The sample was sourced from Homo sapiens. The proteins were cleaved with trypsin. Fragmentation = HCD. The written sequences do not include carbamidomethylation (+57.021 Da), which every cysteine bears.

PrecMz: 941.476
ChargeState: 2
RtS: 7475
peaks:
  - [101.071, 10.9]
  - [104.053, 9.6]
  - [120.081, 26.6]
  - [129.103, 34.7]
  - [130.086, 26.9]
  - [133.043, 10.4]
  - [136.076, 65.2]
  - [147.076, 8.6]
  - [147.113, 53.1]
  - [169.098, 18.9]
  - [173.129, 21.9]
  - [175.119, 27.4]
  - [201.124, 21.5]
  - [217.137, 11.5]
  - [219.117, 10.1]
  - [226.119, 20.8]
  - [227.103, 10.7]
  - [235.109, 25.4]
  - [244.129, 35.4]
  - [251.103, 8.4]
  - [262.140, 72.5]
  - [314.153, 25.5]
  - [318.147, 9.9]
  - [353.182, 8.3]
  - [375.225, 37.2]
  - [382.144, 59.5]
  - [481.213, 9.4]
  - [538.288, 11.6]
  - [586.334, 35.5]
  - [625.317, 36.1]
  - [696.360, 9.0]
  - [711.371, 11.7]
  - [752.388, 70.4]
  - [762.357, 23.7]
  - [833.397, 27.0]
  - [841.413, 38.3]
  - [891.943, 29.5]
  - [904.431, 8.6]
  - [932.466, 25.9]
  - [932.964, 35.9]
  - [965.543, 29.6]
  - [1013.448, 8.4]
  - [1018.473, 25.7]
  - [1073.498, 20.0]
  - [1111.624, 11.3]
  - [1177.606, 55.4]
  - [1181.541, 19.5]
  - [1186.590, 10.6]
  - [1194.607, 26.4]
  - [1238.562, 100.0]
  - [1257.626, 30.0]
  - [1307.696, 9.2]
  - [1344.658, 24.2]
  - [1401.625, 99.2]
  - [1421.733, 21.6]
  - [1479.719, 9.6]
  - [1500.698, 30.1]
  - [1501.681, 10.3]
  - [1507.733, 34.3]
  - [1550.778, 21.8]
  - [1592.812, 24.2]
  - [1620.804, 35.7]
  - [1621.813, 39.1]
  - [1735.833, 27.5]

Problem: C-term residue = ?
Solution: Lysine [K].

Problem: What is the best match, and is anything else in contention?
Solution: VTMQ(deam)NLNDRLASYLDK
Match probability: 99%

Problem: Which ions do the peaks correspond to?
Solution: 104.053 -> M immonium, 129.103 -> y1-H2O, 130.086 -> y1-NH3, 136.076 -> Y immonium, 147.113 -> y1, 173.129 -> a2, 201.124 -> b2, 244.129 -> y2-H2O, 251.103 -> int SY, 262.140 -> y2, 314.153 -> b3-H2O, 375.225 -> y3, 538.288 -> y4, 625.317 -> y5, 696.360 -> y6, 711.371 -> y12 2+, 841.413 -> y14 2+, 891.943 -> y15 2+, 932.466 -> precursor-H2O 2+, 932.964 -> precursor-NH3 2+, 965.543 -> y8, 1073.498 -> b9, 1186.590 -> b10, 1194.607 -> y10, 1257.626 -> b11, 1307.696 -> y11, 1344.658 -> b12, 1421.733 -> y12, 1479.719 -> a13, 1507.733 -> b13, 1550.778 -> y13, 1592.812 -> a14, 1620.804 -> b14, 1621.813 -> b14 iso1, 1735.833 -> b15

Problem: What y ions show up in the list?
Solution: y1, y2, y3, y4, y5, y6, y8, y10, y11, y12, y13, y14 and y15.